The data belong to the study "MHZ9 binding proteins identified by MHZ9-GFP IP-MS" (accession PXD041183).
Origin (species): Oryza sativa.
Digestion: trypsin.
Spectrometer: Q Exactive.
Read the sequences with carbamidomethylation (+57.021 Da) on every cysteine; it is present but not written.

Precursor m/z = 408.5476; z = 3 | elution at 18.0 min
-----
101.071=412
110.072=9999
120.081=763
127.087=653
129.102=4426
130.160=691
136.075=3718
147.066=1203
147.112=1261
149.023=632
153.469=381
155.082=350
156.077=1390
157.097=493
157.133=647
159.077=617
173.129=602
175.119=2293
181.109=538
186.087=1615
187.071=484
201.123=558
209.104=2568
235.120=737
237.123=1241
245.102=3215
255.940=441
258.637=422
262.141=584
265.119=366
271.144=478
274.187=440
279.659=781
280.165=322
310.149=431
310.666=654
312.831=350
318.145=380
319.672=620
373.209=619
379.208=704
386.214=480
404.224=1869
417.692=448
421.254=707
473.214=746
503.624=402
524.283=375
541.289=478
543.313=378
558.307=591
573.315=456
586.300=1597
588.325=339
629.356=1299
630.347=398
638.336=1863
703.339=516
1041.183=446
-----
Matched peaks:
imm H: 110.072
imm Y: 136.075
b2: 209.104
y1: 175.119
y4: 404.224
y6: 638.336
b5: 586.300
internal TY-CO: 237.123
b4: 473.214
internal PH: 235.120
y6-H2O++: 310.666
y6++: 319.672
a5: 558.307
y5-H2O++: 262.141
a2: 181.109
y4-H2O: 386.214
y5: 541.289
y5++: 271.144
b3: 310.149
internal TY: 265.119
Likeliest peptide: HATYLPHTAGR
Certainty: near certain
Modified residues: none; Chemical formula: C54H82N18O15; Calculated mass: 1222.6207 Da; Error: +0.2 ppm; Bond coverage: 7 of 10